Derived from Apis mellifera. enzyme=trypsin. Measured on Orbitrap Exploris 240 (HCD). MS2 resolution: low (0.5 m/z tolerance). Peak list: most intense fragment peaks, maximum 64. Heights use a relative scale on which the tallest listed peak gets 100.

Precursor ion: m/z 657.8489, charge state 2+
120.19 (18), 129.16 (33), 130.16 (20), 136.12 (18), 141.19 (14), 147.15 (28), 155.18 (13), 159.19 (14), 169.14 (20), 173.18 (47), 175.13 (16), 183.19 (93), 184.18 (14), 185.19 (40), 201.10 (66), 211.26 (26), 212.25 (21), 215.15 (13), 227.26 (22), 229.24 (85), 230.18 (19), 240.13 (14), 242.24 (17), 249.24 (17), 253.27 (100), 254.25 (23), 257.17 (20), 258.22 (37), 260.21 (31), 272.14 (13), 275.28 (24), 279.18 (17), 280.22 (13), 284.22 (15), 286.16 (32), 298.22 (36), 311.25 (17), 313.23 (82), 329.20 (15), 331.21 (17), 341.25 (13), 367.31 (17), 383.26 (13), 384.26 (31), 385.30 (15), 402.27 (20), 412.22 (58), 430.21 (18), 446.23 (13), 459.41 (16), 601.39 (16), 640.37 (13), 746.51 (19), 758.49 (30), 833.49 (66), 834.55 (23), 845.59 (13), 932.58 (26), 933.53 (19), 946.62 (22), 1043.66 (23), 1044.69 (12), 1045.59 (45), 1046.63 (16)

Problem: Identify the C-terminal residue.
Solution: Lysine [K].

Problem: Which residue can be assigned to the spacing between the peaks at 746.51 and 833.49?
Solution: Spacing 86.98 -> serine (S), residue mass 87.03.

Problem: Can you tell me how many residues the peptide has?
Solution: Peptide length = 13 residues.

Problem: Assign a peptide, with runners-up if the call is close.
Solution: EAAPLSTADAIQK
Confidence in the match: almost certain
Runners-up: none

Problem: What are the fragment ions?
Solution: 129.16 y1-18; 147.15 y1; 173.18 a2; 183.19 b2-18; 201.10 b2; 257.17 y2-18; 258.22 y2-17; 272.14 b3; 275.28 y2; 341.25 a4; 459.41 y4; 746.51 y7; 833.49 y8; 834.55 y8 isotope; 946.62 y9; 1043.66 y10; 1044.69 y10 isotope

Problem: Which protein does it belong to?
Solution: Charged multivesicular body protein 4b (411857, A0A7M7R8K2), residues 13 to 25.

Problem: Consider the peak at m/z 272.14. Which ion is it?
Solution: The peak at m/z 272.14 is assigned to b3, which represents the first 3 residues (EAA), charge 1+.